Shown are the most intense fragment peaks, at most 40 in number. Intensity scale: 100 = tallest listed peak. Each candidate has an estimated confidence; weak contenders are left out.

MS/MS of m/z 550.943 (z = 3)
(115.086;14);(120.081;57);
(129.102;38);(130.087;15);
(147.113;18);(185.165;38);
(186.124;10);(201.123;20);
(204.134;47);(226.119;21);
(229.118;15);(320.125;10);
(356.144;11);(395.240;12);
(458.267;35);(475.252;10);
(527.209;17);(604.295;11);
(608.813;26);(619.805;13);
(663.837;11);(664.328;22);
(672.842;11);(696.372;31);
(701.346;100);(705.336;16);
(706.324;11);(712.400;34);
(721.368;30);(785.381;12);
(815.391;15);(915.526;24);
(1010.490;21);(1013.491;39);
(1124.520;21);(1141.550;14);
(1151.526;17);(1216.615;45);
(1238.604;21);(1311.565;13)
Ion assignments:
120.081: b2-H2O++
129.102: y1-H2O
130.087: y1-NH3
147.113: y1
320.125: internal DGF
356.144: internal PEE
475.252: y4
604.295: y5
701.346: y6
705.336: b6-H2O
706.324: b6-NH3
815.391: y7
Best hit: QKDGFFLNPEEAQK
Probability: 0.90
Other candidates: nothing close
PTMs: none | Explained intensity: 33% | Bonds covered: 5 of 13 | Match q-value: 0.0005 | Observed mass: 1649.807 Da

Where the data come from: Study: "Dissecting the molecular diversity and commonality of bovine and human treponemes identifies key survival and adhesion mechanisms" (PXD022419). Recorded for this sample: organism: Treponema phagedenis; material: cell pellet. Digested with trypsin. The data come from Q Exactive.